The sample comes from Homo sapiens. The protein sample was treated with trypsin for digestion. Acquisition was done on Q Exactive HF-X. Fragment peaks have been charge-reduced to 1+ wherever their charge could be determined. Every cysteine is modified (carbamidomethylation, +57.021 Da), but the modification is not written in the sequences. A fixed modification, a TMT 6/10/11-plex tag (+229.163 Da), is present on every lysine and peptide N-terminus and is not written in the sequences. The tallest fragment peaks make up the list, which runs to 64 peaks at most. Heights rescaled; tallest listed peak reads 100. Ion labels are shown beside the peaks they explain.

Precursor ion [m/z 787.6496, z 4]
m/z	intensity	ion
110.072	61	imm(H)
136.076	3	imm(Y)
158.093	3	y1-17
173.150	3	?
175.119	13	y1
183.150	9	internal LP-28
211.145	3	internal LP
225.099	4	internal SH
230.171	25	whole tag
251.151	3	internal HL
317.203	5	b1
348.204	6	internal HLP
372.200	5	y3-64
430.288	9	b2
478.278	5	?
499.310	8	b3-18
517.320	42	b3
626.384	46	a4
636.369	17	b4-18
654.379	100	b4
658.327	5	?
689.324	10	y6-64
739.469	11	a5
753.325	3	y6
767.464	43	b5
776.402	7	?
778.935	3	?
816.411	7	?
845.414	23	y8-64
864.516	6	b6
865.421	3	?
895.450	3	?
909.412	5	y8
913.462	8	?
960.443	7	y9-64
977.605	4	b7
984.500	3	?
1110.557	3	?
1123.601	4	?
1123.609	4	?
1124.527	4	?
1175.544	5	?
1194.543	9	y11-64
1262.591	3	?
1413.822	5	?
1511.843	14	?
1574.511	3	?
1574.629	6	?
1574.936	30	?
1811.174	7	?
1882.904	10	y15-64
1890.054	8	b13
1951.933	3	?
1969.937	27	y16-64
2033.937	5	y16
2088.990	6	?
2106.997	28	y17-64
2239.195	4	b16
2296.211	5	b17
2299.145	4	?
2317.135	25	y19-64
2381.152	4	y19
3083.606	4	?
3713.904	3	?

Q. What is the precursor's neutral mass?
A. M = (m/z − 1.00728) × 4 = 3146.569 Da.

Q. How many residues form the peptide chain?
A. The peptide has 24 residues.

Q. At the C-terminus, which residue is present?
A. Arginine, R.

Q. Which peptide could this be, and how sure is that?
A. {"SLSHLPLHSSKEDAYDGVTSENM(+15.99)R": "confident, 99%"}

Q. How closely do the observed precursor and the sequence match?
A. m/z (calc) = 787.6500; error = -0.5 ppm.